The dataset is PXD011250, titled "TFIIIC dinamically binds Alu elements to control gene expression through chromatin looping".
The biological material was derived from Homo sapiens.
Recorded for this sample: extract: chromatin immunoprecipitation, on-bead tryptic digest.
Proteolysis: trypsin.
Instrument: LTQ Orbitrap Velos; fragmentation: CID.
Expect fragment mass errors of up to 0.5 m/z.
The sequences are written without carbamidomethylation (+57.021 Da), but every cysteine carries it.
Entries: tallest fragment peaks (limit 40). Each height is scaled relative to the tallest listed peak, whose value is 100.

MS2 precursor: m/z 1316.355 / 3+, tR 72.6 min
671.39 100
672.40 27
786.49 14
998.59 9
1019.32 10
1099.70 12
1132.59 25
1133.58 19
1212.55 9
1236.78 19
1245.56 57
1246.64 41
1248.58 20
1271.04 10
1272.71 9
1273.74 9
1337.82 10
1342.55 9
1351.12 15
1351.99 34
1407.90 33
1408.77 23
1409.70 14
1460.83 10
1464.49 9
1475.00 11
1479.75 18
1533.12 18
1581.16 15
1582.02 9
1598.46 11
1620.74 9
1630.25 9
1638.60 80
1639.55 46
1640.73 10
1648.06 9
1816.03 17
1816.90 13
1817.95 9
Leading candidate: SFFQAATEHLLPMGTALPLLEAQAATHTLVDPITGQR picked at isotope +1 (moderate, 80%); SFFQ[Deamidated]AATEHLLPMGTALPLLEAQAATHTLVDPITGQR (very low, 5%)
Taxon: Homo sapiens
Fragment ions, assuming the first: y6 at 671.39, b31^2 at 1638.60, b11 at 1245.56, b11 iso1 at 1246.64, y27^2 at 1407.90, y6 iso1 at 672.40, b10 at 1132.59, y13 at 1408.77, y11 at 1236.78, b10 iso1 at 1133.58, y14 at 1479.75, y29^2 at 1533.12, b17 at 1816.03, y26^2 at 1351.12, b30^2 at 1581.16, y13 iso1 at 1409.70, y7 at 786.49, b17 iso1 at 1816.90, y10 at 1099.70, b28^2 at 1475.00, y12 at 1337.82, y31^2 at 1648.06, y9 at 998.59, y28^2 at 1464.49